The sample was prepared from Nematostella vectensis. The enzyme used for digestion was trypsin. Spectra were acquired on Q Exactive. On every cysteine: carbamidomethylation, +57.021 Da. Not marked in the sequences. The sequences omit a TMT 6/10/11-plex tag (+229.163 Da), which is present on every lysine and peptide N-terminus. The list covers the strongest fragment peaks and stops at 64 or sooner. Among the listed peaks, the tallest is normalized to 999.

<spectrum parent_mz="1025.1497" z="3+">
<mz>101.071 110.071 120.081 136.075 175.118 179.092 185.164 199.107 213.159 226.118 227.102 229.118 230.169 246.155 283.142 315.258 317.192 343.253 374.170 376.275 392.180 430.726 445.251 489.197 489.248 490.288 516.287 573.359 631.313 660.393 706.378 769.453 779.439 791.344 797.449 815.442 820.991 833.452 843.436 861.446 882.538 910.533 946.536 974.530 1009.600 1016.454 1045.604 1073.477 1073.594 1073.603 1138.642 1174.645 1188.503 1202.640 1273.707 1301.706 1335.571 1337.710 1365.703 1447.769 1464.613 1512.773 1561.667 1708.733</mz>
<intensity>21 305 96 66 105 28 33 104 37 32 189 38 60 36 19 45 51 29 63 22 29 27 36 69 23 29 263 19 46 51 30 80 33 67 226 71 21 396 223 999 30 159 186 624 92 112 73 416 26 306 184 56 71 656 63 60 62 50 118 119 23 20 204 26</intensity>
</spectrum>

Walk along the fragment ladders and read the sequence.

Taking the precursor at m/z 1025.1497 with its charge of 3+, we get a neutral mass of 3072.427 Da.

Reading the y ions from the C-terminus, with water plus a proton (19.018) as the start:
y1 175.118: +156.100 = R
y2 246.155: +71.037 = A
y3 317.192: +71.037 = A
y4 445.251: +128.059 = Q
y5 516.287: +71.036 = A
y6 631.313: +115.026 = D
y7 791.344: +160.031 = C(+57.02)
y9 1016.454: +225.110 = perhaps P + Q (order unknown)
y10 1073.477: +57.023 = G
y11 1188.503: +115.026 = D
y12 1335.571: +147.068 = F
y13 1464.613: +129.042 = E
y14 1561.667: +97.054 = P
y15 1708.733: +147.066 = F
From the last y ion to the intact peptide (MH+): 1364.70 = a gap that this step does not resolve

b series read N-terminus first; origin at a proton (1.007):
b1 343.253: +342.246 = L/I with the terminal +229.16
b2 490.288: +147.035 = M(+15.99)
b? 861.446: +371.158 = a gap that this step does not resolve
b? 974.530: +113.084 = L/I
b? 1073.603: +99.073 = V
b? 1202.640: +129.037 = E
b? 1365.703: +163.063 = Y
b? 1512.773: +147.070 = F

Together the steps give LM(+15.99)[371.158]LVEYFPEFDG[225.110]CDAQAAR, with each open stretch written as its mass. L = Leu or Ile.

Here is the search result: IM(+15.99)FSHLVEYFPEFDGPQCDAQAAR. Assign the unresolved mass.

371.158 = FSH (calculated 371.159)
225.110 = PQ (calculated 225.111)
The whole peptide comes to 3072.431 Da, against 3072.427 measured.

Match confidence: firm, 99%
Assigned peaks: 101.071 Imm-Q, 110.071 Imm-H, 120.081 Imm-F, 136.075 Imm-Y, 175.118 y1, 185.164 internal-LV-CO, 199.107 internal-PE-CO, 213.159 internal-LV, 226.118 internal-PQ, 227.102 internal-PE, 229.118 internal-VE, 230.169 intact tag, 246.155 y2, 315.258 a1, 317.192 y3, 343.253 b1, 374.170 internal-FPE, 392.180 internal-VEY, 445.251 y4, 489.197 internal-PEFD, 490.288 b2, 516.287 y5, 573.359 b3-CH4SO, 631.313 y6, 660.393 b4-CH4SO, 706.378 b4-H2O, 791.344 y7, 797.449 b5-CH4SO, 833.452 a5, 843.436 b5-H2O, 861.446 b5, 910.533 b6-CH4SO, 946.536 a6, 974.530 b6, 1009.600 b7-CH4SO, 1016.454 y9, 1045.604 a7, 1073.477 y10, 1073.603 b7, 1138.642 b8-CH4SO, 1174.645 a8, 1188.503 y11, 1202.640 b8, 1301.706 b9-CH4SO, 1335.571 y12, 1337.710 a9, 1365.703 b9, 1464.613 y13, 1512.773 b10, 1561.667 y14, 1708.733 y15